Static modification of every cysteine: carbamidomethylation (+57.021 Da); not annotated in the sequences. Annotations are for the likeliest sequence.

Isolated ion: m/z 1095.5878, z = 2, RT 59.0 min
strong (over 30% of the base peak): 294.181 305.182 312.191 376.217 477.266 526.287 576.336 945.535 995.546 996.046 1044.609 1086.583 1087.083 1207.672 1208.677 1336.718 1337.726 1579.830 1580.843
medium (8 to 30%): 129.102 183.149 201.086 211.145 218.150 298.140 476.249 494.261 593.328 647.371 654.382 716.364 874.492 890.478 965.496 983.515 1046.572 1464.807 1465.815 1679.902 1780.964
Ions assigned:
mz,ion
129.102,y1-H2O
183.149,internal PL-CO
201.086,b2
211.145,internal PL
218.150,y2
294.181,internal PLT-H2O
298.140,b3
305.182,y3
312.191,internal PLT
376.217,y4
477.266,y5
494.261,b5-H2O
526.287,internal PLTVD
576.336,y6
593.328,b6-H2O
647.371,y7
654.382,internal PLTVDK
874.492,y9
890.478,y17^2
945.535,y10
965.496,b9-H2O
995.546,y19^2
996.046,y19^2 13C
1044.609,y11
1086.583,prec-H2O^2
1087.083,prec-NH3^2
1207.672,y12
1208.677,y12 13C
1336.718,y13
1337.726,y13 13C
1464.807,y14
1465.815,y14 13C
1579.830,y15
1580.843,y15 13C
Proposed peptide: EAPLTVDKEYVANLAVTASAK
How sure: 0.99
Modified residues: none
Monoisotopic mass: 2189.1580 Da
Precursor error: +1.4 ppm
Bonds covered: 16 of 20
From protein: Decaprenylphosphoryl-2-keto-beta-D-erythro-pentose reductase (dprE2, P9WGS9)
Residues: 203-223
Species: Mycobacterium tuberculosis

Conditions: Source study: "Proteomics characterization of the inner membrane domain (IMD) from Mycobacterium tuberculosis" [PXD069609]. Organism of origin: Mycobacterium tuberculosis TBR27. Sample details: material: inner membrane domain fraction; medium: Middlebrook 7H9 with OADC. Proteolysis was carried out with trypsin. Measured on Q Exactive.